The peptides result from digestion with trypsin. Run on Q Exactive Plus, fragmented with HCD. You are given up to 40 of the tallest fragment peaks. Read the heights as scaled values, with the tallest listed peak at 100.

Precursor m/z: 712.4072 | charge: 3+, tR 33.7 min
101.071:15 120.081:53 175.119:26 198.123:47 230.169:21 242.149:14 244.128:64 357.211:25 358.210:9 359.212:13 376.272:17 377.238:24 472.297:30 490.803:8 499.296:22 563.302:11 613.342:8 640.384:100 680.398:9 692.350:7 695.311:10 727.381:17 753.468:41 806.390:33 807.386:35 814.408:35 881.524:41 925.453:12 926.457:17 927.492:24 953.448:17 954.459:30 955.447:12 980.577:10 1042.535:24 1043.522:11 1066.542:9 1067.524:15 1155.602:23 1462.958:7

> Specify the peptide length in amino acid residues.
Residue count: 17.

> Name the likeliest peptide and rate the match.
[TMT6plex]-ELPALQVLDLSNNPNLR
Estimated confidence: confident

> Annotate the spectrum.
640.384,b4
753.468,b5
881.524,b6
814.408,y7
472.297,b2
175.119,y1
927.492,y8
1042.535,y9
1155.602,y10
499.296,y4
230.169,whole tag
727.381,y6
101.071,immonium Q
242.149,int(LQ)
359.212,b1
613.342,y5

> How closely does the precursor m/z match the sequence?
That is an error of +2.3 ppm, since the calculated m/z is 712.4056.